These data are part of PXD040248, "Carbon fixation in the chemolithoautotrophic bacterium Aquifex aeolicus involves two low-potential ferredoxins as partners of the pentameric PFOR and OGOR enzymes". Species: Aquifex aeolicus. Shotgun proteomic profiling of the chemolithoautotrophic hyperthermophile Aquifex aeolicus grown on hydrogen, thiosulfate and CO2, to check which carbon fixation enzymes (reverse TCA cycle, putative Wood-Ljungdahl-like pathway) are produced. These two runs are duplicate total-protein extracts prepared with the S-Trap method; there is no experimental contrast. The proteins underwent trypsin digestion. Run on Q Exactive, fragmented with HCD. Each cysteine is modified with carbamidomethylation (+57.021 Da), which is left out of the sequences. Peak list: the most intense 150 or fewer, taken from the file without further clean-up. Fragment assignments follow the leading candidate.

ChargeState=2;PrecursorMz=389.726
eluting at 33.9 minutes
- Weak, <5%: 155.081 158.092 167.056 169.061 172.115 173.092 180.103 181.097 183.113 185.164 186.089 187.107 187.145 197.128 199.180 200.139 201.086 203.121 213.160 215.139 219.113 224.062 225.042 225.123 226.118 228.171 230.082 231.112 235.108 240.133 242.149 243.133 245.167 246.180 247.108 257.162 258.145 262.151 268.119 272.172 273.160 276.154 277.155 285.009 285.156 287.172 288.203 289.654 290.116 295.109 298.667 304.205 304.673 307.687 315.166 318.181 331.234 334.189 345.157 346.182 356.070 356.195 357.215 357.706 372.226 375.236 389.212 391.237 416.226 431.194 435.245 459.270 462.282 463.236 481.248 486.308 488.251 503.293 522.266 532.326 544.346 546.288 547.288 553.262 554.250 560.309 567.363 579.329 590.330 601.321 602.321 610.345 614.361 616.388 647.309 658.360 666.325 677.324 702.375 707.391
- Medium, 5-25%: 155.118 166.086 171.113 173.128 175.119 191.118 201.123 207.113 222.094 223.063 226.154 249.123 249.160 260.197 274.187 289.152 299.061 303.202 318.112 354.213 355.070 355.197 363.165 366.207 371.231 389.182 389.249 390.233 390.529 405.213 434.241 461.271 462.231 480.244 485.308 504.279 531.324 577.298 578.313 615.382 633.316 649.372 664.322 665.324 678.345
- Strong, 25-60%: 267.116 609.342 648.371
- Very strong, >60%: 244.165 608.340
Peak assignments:
mz,ion
246.180,y2 +VK
303.202,y3 +G
461.271,y5 +AS
608.340,y6 +F
304.673,y6^2
171.113,b2 +AV
318.181,b3 +F
228.171,y2-18
372.226,y4-18
187.107,y4-17^2
590.330,y6-18
315.166,internal ASGV
363.165,internal FASG
405.213,internal VFAS
172.115,b2 iso1
304.205,y3 iso1
609.342,y6 iso1
610.345,y6 iso2
Peptide call: AVFASGVK, probability 98%
Chemical formula: C36H59N9O10
Calculated mass: 777.4385 Da
Matched intensity: 23%
Bond coverage: 4 of 7
Protein's organism: Aquifex aeolicus
Measured neutral mass: 777.437 Da
Stretches of unproven order: A1-V2, A4-S5, V7-K8